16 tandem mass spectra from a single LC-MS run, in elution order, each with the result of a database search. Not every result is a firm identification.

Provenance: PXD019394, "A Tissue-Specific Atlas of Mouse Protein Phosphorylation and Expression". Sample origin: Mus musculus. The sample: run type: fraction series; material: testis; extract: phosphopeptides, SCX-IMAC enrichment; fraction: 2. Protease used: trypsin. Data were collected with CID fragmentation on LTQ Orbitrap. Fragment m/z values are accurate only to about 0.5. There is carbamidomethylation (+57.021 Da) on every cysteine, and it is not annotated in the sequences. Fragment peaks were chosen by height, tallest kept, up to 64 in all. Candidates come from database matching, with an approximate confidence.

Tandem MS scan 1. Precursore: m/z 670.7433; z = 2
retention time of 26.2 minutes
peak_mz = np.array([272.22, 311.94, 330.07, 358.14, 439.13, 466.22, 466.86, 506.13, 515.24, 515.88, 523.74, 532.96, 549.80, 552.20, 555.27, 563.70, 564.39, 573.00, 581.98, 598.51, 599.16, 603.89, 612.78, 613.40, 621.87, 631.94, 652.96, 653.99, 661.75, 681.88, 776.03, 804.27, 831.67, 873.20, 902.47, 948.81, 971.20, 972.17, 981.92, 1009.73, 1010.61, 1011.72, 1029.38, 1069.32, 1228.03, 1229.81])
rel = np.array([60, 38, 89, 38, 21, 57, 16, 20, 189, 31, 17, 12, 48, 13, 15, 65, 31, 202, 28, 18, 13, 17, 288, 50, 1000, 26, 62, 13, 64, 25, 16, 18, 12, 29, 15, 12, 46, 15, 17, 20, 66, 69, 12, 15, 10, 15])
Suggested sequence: GSS(+79.97)PRGS(+79.97)LS(+79.97)PR
Posterior probability: 98%
Explained intensity: 53%
Backbone bonds with an ion: 3 of 10
Species: Mus musculus
Interpreted peaks: 272.22 y2; 311.94 b3; 439.13 y3; 466.22 y8-H3PO4^2+; 506.13 y8-H2O^2+; 515.24 y8^2+; 549.80 y9-H3PO4^2+; 621.87 parent-H3PO4^2+; 661.75 parent-H2O^2+; 804.27 b8-H3PO4; 971.20 b9-H3PO4; 972.17 b9-H3PO4 isotope

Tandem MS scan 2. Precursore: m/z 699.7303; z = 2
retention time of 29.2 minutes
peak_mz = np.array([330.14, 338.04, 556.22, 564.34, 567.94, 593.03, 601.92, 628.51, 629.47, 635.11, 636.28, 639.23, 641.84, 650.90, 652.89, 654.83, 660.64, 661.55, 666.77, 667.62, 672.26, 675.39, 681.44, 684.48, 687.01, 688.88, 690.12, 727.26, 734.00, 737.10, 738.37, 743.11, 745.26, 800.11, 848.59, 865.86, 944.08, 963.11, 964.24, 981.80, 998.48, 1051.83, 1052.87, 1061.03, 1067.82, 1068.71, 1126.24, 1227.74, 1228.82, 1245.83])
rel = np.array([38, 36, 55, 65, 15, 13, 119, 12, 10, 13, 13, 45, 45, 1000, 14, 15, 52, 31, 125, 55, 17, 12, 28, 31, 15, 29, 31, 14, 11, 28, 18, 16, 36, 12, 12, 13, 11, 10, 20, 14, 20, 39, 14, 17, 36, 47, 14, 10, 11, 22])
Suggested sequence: S(+79.97)RS(+79.97)YT(+79.97)PEYR
Posterior probability: 65%
Lower-ranked matches: S(+79.97)RSY(+79.97)T(+79.97)PEYR - 20%; SRS(+79.97)Y(+79.97)T(+79.97)PEYR - 10%
The peaks do not settle the modification site.
Species: Mus musculus
Interpreted peaks under the best match: 338.04 y2; 556.22 b4-H3PO4; 564.34 y4; 650.90 parent-H3PO4^2+; 737.10 b5-H3PO4; 745.26 y5; 1126.24 b8-H3PO4

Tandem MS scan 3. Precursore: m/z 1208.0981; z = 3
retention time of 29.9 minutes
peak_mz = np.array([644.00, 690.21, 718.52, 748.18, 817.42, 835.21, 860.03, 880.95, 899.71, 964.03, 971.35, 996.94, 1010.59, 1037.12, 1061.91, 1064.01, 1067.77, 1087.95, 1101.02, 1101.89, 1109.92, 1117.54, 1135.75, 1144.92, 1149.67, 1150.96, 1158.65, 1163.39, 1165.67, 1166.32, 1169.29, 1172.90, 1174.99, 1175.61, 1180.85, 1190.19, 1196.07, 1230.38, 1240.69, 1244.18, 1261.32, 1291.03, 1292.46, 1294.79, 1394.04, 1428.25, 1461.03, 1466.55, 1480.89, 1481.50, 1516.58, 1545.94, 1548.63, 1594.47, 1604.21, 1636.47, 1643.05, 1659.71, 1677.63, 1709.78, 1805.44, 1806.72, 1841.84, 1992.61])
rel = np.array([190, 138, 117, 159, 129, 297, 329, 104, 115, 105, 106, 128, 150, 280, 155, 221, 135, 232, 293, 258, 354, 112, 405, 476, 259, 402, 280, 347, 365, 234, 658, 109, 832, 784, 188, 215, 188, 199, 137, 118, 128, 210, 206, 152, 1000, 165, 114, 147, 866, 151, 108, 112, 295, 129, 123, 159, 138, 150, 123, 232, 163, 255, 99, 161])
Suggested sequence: EGGGDSSASSPTEEEQEQGEMS(+79.97)ACS(+79.97)DEGTAQEGK picked at isotope +1
Posterior probability: 80%
Lower-ranked matches: EGGGDSSASSPTEEEQEQGEMS(+79.97)ACSDEGT(+79.97)AQEGK picked at isotope +1 - 5%
The peaks do not settle the modification site.
Species: Mus musculus
Interpreted peaks under the best match: 690.21 y7; 748.18 b9; 835.21 b10; 860.03 y16-H3PO4^2+; 964.03 y17-H2O^2+; 1037.12 y18^2+; 1061.91 b21^2+; 1163.39 y11-H3PO4; 1165.67 y20^2+; 1174.99 parent-H3PO4^3+; 1180.85 b23^2+; 1230.38 y21^2+; 1261.32 y11 or b24^2+; 1294.79 y22^2+; 1394.04 y24^2+; 1466.55 b27^2+; 1480.89 y26^2+; 1516.58 y27^2+; 1545.94 b29^2+; 1548.63 b16; 1677.63 b17

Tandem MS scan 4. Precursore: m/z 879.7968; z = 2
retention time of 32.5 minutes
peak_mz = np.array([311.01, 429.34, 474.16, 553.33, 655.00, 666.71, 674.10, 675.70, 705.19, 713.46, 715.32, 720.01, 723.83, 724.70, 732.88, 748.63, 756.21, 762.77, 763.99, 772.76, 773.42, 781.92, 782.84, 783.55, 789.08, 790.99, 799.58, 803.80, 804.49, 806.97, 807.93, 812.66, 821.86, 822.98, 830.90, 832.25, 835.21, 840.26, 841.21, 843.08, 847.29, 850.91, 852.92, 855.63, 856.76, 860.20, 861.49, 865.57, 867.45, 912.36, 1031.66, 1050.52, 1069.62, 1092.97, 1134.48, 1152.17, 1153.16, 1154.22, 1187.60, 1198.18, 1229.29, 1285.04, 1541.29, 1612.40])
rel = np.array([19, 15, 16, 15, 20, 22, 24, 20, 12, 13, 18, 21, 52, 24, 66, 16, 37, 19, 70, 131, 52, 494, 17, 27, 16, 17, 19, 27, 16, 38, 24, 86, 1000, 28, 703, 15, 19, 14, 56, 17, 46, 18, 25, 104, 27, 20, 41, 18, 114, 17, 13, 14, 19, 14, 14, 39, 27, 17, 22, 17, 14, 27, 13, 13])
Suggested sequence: FYYSSGS(+79.97)S(+79.97)S(+79.97)PTHAK
Posterior probability: 35%
Lower-ranked matches: FYYSS(+79.97)GSS(+79.97)S(+79.97)PTHAK - 20%; FYYSS(+79.97)GS(+79.97)SS(+79.97)PTHAK - 10%; FYYS(+79.97)SGSS(+79.97)S(+79.97)PTHAK - 5%
The peaks do not settle the modification site.
Interpreted peaks under the best match: 830.90 parent-H3PO4^2+; 1187.60 y11-H3PO4

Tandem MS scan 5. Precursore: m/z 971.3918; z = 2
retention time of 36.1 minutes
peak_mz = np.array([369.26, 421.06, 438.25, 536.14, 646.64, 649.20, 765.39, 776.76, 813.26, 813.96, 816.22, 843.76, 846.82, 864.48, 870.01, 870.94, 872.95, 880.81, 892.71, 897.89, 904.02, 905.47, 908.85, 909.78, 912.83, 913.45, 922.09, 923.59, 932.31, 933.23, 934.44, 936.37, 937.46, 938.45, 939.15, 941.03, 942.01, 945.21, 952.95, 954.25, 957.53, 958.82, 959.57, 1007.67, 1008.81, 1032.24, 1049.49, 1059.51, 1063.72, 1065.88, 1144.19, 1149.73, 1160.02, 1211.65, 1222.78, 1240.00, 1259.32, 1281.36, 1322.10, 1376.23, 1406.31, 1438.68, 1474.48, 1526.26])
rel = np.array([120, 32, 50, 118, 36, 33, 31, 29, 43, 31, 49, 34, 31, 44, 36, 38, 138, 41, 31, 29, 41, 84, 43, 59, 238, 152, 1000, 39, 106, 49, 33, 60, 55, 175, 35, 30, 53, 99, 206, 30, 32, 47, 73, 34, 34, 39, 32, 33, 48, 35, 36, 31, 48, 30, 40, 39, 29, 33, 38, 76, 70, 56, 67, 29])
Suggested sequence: LSQSSYQDSES(+79.97)LS(+79.97)PPR picked at isotope +1
Posterior probability: 85%
Lower-ranked matches: LSQSSYQDS(+79.97)ESLS(+79.97)PPR picked at isotope +1 - 10%
The peaks do not settle the modification site.
Explained intensity: 37%
Backbone bonds with an ion: 6 of 15
Species: Mus musculus
Interpreted peaks under the best match: 369.26 y3; 438.25 y4-H3PO4; 536.14 y4; 816.22 y6; 870.94 y14^2+; 905.47 y15-H2O^2+; 922.09 parent-H3PO4^2+; 945.21 y7; 1032.24 y8; 1049.49 y9-H3PO4; 1474.48 b13-H3PO4

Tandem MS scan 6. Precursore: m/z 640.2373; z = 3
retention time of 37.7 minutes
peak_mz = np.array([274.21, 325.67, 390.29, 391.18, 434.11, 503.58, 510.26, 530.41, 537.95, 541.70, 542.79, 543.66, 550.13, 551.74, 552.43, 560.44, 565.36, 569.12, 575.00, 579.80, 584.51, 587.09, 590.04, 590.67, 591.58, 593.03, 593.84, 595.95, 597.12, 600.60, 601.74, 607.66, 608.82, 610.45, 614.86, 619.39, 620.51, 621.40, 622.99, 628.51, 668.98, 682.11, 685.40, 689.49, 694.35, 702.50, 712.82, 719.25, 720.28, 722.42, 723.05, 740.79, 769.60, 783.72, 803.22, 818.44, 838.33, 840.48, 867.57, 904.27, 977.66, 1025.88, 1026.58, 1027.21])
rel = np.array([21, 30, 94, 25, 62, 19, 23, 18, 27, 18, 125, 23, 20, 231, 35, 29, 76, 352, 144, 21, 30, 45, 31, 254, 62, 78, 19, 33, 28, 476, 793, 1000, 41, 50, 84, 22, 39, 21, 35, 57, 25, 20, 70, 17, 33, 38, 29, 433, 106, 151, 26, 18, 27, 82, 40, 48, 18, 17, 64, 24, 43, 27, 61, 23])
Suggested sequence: GQS(+79.97)PRIS(+79.97)ETS(+79.97)AMCVR
Posterior probability: 60%
Lower-ranked matches: GQS(+79.97)PRIS(+79.97)ET(+79.97)SAMCVR - 25%; GQS(+79.97)PRISET(+79.97)S(+79.97)AMCVR - 15%
The peaks do not settle the modification site.
Species: Mus musculus
Interpreted peaks under the best match: 274.21 y2; 434.11 y3; 551.74 y9-H3PO4^2+; 600.60 y9^2+; 607.66 parent-H3PO4^3+; 694.35 b12-H3PO4^2+; 719.25 b6; 720.28 b6 isotope; 783.72 y12^2+; 803.22 y6; 818.44 y13-H3PO4^2+; 904.27 y7

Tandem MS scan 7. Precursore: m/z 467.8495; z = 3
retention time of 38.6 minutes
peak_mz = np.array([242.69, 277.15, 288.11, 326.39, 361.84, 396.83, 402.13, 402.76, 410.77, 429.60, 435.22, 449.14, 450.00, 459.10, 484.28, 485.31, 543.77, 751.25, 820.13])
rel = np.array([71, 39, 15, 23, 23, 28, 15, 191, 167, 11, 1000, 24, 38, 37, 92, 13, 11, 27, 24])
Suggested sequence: S(+79.97)RS(+79.97)PYS(+79.97)PVLR
Posterior probability: 85%
Explained intensity: 82%
Backbone bonds with an ion: 3 of 9
Species: Mus musculus
Interpreted peaks: 242.69 y4^2+; 277.15 y5-H3PO4^2+; 288.11 y2; 326.39 y5^2+; 410.77 b6-H3PO4^2+; 435.22 parent-H3PO4^3+; 459.10 b7-H3PO4^2+; 484.28 y4; 485.31 y4 isotope; 751.25 b5; 820.13 b6-H3PO4

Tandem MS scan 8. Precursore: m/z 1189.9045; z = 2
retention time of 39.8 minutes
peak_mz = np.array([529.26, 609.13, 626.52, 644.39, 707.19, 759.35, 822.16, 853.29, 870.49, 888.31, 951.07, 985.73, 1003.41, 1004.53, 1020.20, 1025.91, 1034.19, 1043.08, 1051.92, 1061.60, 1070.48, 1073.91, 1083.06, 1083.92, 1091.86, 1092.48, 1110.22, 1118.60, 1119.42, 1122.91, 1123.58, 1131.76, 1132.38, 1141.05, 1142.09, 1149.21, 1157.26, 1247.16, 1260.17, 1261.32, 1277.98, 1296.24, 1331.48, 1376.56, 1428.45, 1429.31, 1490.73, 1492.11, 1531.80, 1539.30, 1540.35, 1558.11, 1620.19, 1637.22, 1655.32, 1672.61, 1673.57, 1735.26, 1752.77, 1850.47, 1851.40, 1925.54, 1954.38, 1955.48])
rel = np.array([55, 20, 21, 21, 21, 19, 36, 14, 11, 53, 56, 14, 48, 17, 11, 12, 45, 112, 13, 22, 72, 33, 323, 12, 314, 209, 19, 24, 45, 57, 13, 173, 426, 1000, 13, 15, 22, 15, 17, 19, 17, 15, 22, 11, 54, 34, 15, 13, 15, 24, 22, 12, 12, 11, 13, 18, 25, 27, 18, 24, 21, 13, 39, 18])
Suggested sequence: RTS(+79.97)S(+79.97)DDES(+79.97)EEDEDDLLQR
Posterior probability: 50%
Lower-ranked matches: RT(+79.97)S(+79.97)SDDES(+79.97)EEDEDDLLQR - 25%; RT(+79.97)SS(+79.97)DDES(+79.97)EEDEDDLLQR - 20%
The peaks do not settle the modification site.
Species: Mus musculus
Interpreted peaks under the best match: 529.26 y4; 609.13 b5-H3PO4; 644.39 y5; 707.19 b5; 759.35 y6; 822.16 b6; 853.29 b7-H3PO4; 888.31 y7; 951.07 b7; 1003.41 y8; 1004.53 y8 isotope; 1020.20 b8-H3PO4; 1132.38 y9; 1141.05 parent-H3PO4^2+; 1149.21 b9-H3PO4; 1428.45 y11; 1429.31 y11 isotope; 1539.30 y12-H2O; 1540.35 y12-H2O isotope; 1735.26 b13; 1850.47 b14; 1851.40 b14 isotope; 1954.38 y15; 1955.48 y15 isotope

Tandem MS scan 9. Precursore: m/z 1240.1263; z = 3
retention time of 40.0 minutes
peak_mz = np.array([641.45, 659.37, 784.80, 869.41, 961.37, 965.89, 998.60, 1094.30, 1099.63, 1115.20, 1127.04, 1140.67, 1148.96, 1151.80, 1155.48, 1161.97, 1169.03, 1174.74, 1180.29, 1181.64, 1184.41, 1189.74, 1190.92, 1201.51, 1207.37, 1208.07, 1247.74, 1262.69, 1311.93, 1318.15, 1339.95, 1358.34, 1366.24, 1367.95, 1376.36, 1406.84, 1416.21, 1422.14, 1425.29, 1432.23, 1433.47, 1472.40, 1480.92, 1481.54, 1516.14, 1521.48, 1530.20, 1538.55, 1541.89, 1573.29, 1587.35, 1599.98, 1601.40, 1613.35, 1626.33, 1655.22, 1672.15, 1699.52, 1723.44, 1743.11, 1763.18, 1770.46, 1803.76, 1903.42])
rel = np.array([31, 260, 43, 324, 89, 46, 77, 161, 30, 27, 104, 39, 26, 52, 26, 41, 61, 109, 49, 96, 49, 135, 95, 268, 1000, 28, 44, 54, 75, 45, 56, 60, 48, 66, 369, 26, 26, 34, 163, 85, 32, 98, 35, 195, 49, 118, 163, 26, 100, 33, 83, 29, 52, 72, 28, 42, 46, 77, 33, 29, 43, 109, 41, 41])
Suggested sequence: SQSELDDQHDYDS(+79.97)VAS(+79.97)DEDT(+79.97)DQEPLPSAGATR
Posterior probability: 90%
Explained intensity: 58%
Backbone bonds with an ion: 10 of 31
Species: Mus musculus
Interpreted peaks: 659.37 y7; 784.80 y15-H3PO4^2+; 869.41 y9; 961.37 y18-H3PO4^2+; 998.60 y10; 1094.30 y20-H3PO4^2+; 1148.96 b19^2+; 1155.48 b10; 1207.37 parent-H3PO4^3+; 1247.74 b21-H3PO4^2+; 1311.93 b22-H3PO4^2+; 1339.95 y23^2+; 1376.36 b23-H3PO4^2+; 1425.29 b24-H3PO4^2+ or b23^2+; 1472.40 y25^2+; 1481.54 b25-H3PO4^2+ or y26-H3PO4^2+; 1530.20 y26^2+ or b26-H3PO4^2+; 1538.55 y27-H3PO4^2+; 1587.35 y27^2+; 1699.52 b14; 1770.46 b15

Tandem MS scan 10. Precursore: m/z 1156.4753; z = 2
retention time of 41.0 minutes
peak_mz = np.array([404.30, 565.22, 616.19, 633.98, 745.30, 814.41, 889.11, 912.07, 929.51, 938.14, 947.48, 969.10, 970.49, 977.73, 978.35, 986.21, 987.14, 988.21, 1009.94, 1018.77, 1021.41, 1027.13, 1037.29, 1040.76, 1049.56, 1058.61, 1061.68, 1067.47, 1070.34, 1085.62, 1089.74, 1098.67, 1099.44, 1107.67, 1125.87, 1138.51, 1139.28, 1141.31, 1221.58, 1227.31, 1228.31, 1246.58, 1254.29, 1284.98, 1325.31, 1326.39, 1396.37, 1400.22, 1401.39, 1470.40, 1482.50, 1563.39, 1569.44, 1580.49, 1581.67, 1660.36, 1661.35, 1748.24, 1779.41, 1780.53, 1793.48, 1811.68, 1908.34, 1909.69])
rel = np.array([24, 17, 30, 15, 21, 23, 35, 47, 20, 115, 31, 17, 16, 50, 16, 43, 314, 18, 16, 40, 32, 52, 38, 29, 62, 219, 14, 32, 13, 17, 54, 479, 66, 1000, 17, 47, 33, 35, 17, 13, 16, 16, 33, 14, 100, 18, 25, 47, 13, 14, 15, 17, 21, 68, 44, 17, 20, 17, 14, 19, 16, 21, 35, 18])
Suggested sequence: ATS(+79.97)PKS(+79.97)PSAALNDS(+79.97)LVECPK
Posterior probability: 90%
Explained intensity: 63%
Backbone bonds with an ion: 10 of 19
Species: Mus musculus
Interpreted peaks: 633.98 b6-H3PO4; 745.30 y6; 814.41 y7-H3PO4; 889.11 b9-H3PO4; 912.07 y7; 938.14 y16^2+; 977.73 y17-H2O^2+; 987.14 b9; 988.21 b9 isotope; 1021.41 y18-H3PO4^2+; 1027.13 y8; 1058.61 b10; 1107.67 parent-H3PO4^2+; 1141.31 y9; 1227.31 y11-H3PO4; 1254.29 y10; 1325.31 y11; 1326.39 y11 isotope; 1396.37 y12; 1400.22 b13; 1401.39 b13 isotope; 1482.50 y14-H3PO4; 1580.49 y14; 1581.67 y14 isotope; 1908.34 b17

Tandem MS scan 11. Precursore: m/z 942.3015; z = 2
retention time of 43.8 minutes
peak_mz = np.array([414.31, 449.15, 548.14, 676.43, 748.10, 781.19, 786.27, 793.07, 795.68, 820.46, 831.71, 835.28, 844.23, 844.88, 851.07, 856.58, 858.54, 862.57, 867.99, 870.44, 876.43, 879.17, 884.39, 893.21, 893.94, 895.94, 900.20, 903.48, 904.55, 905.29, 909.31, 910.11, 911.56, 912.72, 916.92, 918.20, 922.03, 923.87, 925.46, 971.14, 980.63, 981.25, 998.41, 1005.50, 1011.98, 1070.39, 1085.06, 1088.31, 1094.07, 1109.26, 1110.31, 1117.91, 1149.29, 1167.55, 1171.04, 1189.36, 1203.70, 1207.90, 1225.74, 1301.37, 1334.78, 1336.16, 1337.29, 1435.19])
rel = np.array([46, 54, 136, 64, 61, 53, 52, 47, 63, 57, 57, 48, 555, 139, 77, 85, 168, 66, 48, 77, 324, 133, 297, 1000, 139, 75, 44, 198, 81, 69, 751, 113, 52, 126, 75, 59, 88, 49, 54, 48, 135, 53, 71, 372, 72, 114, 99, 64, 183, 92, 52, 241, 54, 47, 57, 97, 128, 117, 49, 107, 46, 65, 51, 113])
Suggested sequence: FSVDVKEAET(+79.97)DS(+79.97)DS(+79.97)D
Posterior probability: 95%
Explained intensity: 32%
Backbone bonds with an ion: 6 of 14
Species: Mus musculus
Interpreted peaks: 449.15 b4; 548.14 b5; 676.43 b6; 781.19 y6-H3PO4; 876.43 b8; 879.17 y6; 893.21 parent-H3PO4^2+; 981.25 y8-H3PO4; 1005.50 b9; 1088.31 b10-H3PO4; 1207.90 y9; 1301.37 b11; 1336.16 y10; 1435.19 y11

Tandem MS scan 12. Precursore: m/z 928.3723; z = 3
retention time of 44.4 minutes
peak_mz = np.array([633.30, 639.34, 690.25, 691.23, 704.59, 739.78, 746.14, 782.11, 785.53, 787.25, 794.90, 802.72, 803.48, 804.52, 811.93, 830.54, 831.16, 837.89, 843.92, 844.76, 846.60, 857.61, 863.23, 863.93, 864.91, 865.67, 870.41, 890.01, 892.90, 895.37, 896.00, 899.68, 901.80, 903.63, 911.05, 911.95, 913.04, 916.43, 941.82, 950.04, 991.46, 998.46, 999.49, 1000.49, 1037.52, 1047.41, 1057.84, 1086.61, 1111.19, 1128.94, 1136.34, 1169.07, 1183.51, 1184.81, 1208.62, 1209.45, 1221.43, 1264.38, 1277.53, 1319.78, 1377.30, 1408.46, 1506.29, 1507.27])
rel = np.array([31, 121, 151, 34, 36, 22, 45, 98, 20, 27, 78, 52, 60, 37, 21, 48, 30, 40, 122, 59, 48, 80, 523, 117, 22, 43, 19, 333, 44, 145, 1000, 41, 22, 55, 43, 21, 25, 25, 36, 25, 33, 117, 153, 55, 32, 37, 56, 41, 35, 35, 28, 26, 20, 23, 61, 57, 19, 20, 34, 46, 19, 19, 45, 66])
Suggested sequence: GPPDFS(+79.97)S(+79.97)DEEREPT(+79.97)PVLGSGASVGR
Posterior probability: 80%
Interpreted peaks: 633.30 y7; 639.34 y13^2+; 690.25 y8; 691.23 y8 isotope; 782.11 y15^2+; 803.48 y9; 804.52 y9 isotope; 843.92 b14-H3PO4^2+; 846.60 y16^2+; 896.00 parent-H3PO4^3+; 911.05 y17^2+; 998.46 b17-H3PO4^2+; 999.49 y11; 1000.49 y11 isotope; 1047.41 b17^2+; 1086.61 y20-H3PO4^2+; 1221.43 b10; 1277.53 y13; 1377.30 b11; 1408.46 b12-H3PO4; 1506.29 b12

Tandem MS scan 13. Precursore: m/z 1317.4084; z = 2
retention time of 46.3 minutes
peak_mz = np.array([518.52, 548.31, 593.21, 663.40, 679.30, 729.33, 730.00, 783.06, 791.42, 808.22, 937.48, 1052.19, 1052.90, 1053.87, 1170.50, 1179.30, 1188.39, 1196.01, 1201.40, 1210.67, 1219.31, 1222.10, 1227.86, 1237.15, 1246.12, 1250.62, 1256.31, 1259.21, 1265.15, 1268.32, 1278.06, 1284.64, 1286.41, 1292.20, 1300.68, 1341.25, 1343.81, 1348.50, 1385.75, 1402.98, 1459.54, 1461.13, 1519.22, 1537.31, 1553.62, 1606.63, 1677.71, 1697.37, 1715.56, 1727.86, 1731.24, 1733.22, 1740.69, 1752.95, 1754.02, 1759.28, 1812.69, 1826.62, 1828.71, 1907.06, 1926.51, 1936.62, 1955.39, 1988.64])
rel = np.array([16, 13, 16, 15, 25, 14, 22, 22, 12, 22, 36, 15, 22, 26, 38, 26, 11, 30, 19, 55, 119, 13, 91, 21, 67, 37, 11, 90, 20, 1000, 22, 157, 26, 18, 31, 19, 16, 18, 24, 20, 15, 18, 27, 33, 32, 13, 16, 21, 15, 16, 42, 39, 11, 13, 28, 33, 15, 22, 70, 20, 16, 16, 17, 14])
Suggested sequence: TAAGEYDS(+79.97)DS(+79.97)ES(+79.97)EDEEMMEIR
Posterior probability: 90%
Explained intensity: 48%
Backbone bonds with an ion: 6 of 20
Species: Mus musculus
Interpreted peaks: 548.31 y4; 679.30 y5; 808.22 y6; 937.48 y7; 1053.87 y16-H3PO4^2+; 1188.39 b11-H3PO4; 1196.01 y18^2+; 1250.62 y10-H3PO4; 1268.32 parent-H3PO4^2+; 1286.41 b11; 1697.37 b14; 1826.62 b15; 1828.71 y14-H3PO4; 1988.64 b17-H3PO4

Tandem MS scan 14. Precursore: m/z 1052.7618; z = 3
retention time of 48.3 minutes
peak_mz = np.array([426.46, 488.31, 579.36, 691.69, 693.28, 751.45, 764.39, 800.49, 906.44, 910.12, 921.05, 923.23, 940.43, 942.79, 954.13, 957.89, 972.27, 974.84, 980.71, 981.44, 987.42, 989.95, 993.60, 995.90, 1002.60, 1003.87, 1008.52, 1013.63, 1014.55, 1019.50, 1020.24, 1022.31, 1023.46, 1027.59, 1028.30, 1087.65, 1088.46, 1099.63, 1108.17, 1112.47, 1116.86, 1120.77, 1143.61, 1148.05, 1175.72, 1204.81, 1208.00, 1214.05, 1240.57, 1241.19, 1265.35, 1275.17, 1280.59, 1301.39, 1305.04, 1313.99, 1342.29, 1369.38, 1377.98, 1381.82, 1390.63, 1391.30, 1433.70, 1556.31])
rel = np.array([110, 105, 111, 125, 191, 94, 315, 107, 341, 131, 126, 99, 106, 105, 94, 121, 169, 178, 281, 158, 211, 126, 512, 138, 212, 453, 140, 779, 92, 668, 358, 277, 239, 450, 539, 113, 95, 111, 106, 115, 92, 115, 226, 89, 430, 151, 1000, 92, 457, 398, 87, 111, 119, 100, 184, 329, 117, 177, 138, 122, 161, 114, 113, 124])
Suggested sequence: ESLAQGPDAATADELSS(+79.97)LGS(+79.97)DSEANGFAER picked at isotope +1
Posterior probability: 30%
Lower-ranked matches: ESLAQGPDAATADELS(+79.97)S(+79.97)LGSDSEANGFAER picked at isotope +1 - 25%; ESLAQGPDAATADELSS(+79.97)LGSDS(+79.97)EANGFAER picked at isotope +1 - 15%; ESLAQGPDAATADELS(+79.97)SLGS(+79.97)DSEANGFAER picked at isotope +1 - 5%
The peaks do not settle the modification site.
Interpreted peaks under the best match: 579.36 y5; 693.28 y6; 751.45 y14-H3PO4^2+; 764.39 y7; 800.49 y14^2+; 910.12 b18-H2O^2+; 940.43 b10; 1019.50 parent-H3PO4^3+; 1022.31 y18^2+ or b20-H2O^2+; 1099.63 y20-H2O^2+; 1112.47 b12; 1313.99 y25^2+; 1342.29 b27-H3PO4^2+; 1377.98 y26^2+ or b28-H3PO4^2+; 1391.30 b27^2+

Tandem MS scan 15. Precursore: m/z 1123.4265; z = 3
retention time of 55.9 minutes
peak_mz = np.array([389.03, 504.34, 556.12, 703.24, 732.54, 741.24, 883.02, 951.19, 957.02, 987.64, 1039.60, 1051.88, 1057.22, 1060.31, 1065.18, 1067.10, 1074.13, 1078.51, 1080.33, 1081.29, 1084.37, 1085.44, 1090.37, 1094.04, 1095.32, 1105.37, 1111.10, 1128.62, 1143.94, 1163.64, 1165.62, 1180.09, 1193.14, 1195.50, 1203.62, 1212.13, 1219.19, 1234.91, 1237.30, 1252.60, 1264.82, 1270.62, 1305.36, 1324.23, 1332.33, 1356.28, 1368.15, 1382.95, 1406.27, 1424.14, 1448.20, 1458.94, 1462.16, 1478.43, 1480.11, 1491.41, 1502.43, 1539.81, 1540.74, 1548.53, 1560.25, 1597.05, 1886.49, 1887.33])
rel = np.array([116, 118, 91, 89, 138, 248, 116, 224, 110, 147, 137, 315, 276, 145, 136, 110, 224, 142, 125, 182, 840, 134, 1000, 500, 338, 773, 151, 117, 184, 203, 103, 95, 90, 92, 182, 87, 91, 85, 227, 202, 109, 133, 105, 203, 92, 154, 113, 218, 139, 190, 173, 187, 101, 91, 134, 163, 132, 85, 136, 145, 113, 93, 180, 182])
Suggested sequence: LPPTFFCGVCS(+79.97)DT(+79.97)DEDNGN(+0.98)GEDFQSELR picked at isotope +1
Posterior probability: 65%
Lower-ranked matches: LPPTFFCGVCS(+79.97)DT(+79.97)DEDNGNGEDFQSELR picked at isotope +2 - 5%
A deamidated peptide is hard to tell from a heavier isotope of the unmodified one.
Interpreted peaks under the best match: 504.34 y4; 556.12 b5; 703.24 b6; 1080.33 y9; 1090.37 parent-H3PO4^3+; 1095.32 y18^2+ or b19-H3PO4^2+; 1195.50 y10; 1237.30 b21^2+; 1252.60 y11; 1480.11 y24^2+; 1491.41 b26-H3PO4^2+; 1540.74 b26^2+; 1597.05 b27^2+; 1886.49 b15; 1887.33 b15 isotope

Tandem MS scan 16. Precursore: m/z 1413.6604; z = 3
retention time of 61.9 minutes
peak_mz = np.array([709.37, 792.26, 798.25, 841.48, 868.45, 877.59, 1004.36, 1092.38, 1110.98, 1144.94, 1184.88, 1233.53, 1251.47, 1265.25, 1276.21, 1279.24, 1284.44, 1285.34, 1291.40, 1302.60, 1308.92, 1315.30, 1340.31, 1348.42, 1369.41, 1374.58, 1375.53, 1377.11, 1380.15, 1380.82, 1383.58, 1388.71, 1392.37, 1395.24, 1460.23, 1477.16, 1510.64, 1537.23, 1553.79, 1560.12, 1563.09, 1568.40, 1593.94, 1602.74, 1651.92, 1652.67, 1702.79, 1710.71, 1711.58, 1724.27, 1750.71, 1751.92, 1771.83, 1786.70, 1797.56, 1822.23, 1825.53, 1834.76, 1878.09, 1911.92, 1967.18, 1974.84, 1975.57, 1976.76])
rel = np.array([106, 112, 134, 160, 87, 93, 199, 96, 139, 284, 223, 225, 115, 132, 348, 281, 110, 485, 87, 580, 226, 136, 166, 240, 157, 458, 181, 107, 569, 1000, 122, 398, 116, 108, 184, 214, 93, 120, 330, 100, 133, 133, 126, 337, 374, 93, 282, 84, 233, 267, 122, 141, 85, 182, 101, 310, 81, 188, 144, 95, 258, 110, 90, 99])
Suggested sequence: LAEAPSPAPTPSPTPLEDFGLQTSAS(+79.97)PGRLS(+79.97)PDFVEELR picked at isotope +2
Posterior probability: 30%
Lower-ranked matches: LAEAPSPAPTPSPTPLEDFGLQTS(+79.97)ASPGRLS(+79.97)PDFVEELR picked at isotope +2 - 30%; LAEAPSPAPTPSPTPLEDFGLQT(+79.97)SASPGRLS(+79.97)PDFVEELR picked at isotope +2 - 15%
The peaks do not settle the modification site.
Interpreted peaks under the best match: 709.37 a8; 792.26 y6; 1004.36 y8; 1233.53 y21^2+; 1276.21 y36-H3PO4^3+; 1284.44 y10; 1285.34 y35^3+; 1291.40 y22^2+; 1308.92 y36^3+; 1380.82 parent-H3PO4^3+; 1477.16 b29^2+; 1560.12 y27^2+; 1568.40 b31-H3PO4^2+; 1602.74 y29-H3PO4^2+ or y28^2+; 1651.92 y29^2+; 1750.71 y31^2+; 1771.83 b18; 1786.70 y32^2+; 1834.76 y33^2+; 1878.09 y35-H3PO4^2+ or y34^2+; 1975.57 b37^2+